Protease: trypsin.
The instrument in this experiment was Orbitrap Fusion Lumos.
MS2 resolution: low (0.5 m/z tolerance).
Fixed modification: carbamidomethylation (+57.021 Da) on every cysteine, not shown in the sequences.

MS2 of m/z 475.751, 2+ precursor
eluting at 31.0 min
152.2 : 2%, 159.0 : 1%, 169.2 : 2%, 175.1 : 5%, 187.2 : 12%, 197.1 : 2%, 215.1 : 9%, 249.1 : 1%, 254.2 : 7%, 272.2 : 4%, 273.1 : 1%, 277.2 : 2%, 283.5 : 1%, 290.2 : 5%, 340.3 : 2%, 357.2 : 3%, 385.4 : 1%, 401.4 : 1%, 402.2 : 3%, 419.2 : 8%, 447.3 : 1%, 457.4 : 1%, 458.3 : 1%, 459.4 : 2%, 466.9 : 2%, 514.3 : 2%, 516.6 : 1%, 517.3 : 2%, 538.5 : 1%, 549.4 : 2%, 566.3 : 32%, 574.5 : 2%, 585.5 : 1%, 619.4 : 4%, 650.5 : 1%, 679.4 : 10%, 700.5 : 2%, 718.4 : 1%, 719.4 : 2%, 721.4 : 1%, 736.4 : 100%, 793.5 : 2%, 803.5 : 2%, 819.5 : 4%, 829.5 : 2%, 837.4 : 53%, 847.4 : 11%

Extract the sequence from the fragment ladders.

Neutral precursor mass: 949.487 Da, from m/z 475.751 at charge 2+.

y series, reading in from the C-terminus, initial value water plus a proton (19.018):
y1 175.1: +156.1 = R
y2 290.2: +115.1 = D
y3 419.2: +129.0 = E
y4 566.3: +147.1 = F
y5 679.4: +113.1 = L/I
y6 736.4: +57.0 = G
y7 837.4: +101.0 = T
Spacing between the final y ion and MH+: 113.1 = L/I

The matched peptide reads LTGLFEDR and has a calculated mass of 949.487 Da. Note that the steps do not separate L from I.

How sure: 0.99
Explained peaks:
175.1	y1
187.2	a2
197.1	b2-H2O
215.1	b2
254.2	b3-H2O
290.2	y2
357.2	a4
402.2	y3-NH3
419.2	y3
466.9	prec-H2O(2+)
514.3	b5-H2O
566.3	y4
679.4	y5
736.4	y6
819.5	y7-H2O
837.4	y7